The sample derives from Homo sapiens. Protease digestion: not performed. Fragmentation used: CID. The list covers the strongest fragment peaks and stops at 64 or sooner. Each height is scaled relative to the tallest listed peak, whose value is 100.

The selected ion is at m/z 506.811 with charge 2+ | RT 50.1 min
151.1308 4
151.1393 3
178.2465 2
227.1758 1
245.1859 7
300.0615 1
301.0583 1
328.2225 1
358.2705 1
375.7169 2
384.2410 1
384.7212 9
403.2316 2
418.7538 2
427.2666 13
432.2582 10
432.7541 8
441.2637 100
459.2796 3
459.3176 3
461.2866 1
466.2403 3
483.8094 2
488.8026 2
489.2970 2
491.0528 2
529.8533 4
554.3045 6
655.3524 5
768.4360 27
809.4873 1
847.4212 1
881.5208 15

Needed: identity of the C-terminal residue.
Leucine or isoleucine, i.e. L/I.

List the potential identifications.
NPRSVTLLI, 0.99

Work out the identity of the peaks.
  227.1758 y2-H2O
  245.1859 y2
  328.2225 int(TLL)
  358.2705 y3
  375.7169 b7-H2O 2+
  384.7212 b7 2+
  432.2582 b8-H2O 2+
  432.7541 b8-NH3 2+
  441.2637 b8 2+
  459.3176 y4
  554.3045 b5
  655.3524 b6
  768.4360 b7
  881.5208 b8

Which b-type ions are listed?
b5, b6, b7 and b8.

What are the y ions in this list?
y2, y3 and y4.